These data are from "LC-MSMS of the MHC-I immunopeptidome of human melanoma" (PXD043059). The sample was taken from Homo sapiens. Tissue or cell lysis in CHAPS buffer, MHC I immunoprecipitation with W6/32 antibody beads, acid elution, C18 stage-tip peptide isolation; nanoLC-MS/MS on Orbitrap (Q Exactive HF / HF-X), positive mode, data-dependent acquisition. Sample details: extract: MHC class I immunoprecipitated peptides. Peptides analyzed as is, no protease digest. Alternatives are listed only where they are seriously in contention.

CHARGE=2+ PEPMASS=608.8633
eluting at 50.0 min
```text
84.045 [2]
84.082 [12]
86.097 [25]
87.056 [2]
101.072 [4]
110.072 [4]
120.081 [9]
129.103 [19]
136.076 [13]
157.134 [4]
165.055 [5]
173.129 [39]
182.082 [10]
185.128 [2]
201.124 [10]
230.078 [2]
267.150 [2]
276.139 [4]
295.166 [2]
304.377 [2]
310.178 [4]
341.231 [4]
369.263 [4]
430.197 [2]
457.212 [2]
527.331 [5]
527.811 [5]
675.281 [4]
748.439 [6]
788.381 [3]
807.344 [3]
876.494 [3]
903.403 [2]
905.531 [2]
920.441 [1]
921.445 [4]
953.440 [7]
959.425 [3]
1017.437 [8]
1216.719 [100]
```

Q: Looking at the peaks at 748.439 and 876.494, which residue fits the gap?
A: A difference of 128.055 is observed; it matches glutamine (Q), residue mass 128.059.

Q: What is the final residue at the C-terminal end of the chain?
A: Y (tyrosine).

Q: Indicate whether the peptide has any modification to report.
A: No.

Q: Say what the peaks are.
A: imm(Q-NH3) at 84.045, imm(L/I) at 86.097, imm(Q) at 101.072, imm(Y) at 136.076, a2 at 157.134, y1 at 182.082, b2 at 185.128, y2 at 295.166, b3 at 341.231, y6 at 748.439, y7 at 876.494, b8-NH3 at 905.531, prec at 1216.719

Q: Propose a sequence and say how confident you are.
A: ALRQPIRSLY
Est. probability: 0.99
Looks chimeric with: TVNDLSMM[Oxidation]KY/2 at m/z 609.28, with b2 at 201.124, y2 at 310.178, b4 at 430.197, y3 at 457.212, y7 at 903.403, y8 at 1017.437